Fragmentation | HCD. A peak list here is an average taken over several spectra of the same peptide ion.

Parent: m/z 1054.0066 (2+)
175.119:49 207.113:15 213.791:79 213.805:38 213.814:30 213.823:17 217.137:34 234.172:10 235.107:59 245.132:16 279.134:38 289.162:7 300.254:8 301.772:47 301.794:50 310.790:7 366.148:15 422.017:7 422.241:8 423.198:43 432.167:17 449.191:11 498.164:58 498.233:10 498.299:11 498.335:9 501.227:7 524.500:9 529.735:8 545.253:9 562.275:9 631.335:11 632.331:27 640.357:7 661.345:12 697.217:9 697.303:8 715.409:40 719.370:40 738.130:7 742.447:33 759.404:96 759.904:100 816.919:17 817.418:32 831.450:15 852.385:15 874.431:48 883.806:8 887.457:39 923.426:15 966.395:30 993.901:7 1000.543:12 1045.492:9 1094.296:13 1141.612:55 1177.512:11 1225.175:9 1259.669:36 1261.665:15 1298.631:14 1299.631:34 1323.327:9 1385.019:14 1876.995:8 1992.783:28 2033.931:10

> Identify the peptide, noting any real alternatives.
MIDDDGYRPNVGIVIC(cam)NR [near certain]

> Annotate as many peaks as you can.
175.119 (y1); 289.162 (y2); 449.191 (y3); 562.275 (y4); 661.345 (y5); 831.450 (y7); 1141.612 (y10); 759.404 (y13++); 816.919 (y14++); 874.431 (y15++); 245.132 (b2); 966.395 (b8); 432.167 (y3-NH3); 545.253 (y4-NH3); 923.426 (y16-NH3++); 217.137 (a2); 1045.492 (p-NH3++); 759.904 (y13++ 13C); 817.418 (y14++ 13C)

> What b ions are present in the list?
b2 and b8.

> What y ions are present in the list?
y1, y2, y3, y4, y5, y7, y10, y13, y14 and y15.